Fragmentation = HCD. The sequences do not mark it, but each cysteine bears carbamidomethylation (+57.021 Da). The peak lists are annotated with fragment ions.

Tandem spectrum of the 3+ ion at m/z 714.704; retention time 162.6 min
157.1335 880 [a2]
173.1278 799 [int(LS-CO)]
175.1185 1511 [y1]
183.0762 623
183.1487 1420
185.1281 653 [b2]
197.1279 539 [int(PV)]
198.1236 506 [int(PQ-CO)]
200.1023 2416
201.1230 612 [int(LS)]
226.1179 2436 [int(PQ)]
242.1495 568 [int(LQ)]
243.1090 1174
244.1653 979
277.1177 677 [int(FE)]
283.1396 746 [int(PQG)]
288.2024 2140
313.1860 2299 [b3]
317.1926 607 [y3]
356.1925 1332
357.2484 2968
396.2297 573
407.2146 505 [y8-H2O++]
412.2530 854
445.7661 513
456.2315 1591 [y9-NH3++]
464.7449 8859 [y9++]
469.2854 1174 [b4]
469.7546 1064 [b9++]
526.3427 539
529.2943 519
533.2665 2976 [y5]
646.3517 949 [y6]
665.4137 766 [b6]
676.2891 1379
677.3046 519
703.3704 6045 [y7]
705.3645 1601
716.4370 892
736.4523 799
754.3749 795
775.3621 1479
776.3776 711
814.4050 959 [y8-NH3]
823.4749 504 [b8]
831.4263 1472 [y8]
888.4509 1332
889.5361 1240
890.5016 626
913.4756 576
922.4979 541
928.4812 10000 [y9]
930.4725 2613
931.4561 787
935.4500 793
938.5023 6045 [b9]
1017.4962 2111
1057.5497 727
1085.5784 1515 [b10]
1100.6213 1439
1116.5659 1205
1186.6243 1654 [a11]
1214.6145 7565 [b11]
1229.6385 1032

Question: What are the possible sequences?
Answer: ALQRPVASDFEPQGLSEAAR (0.99)

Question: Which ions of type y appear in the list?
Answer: y1, y3, y5, y6, y7, y8 and y9.

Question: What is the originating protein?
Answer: Tyrosine-protein kinase ABL1 (ABL1, P00519), residues 28 to 47.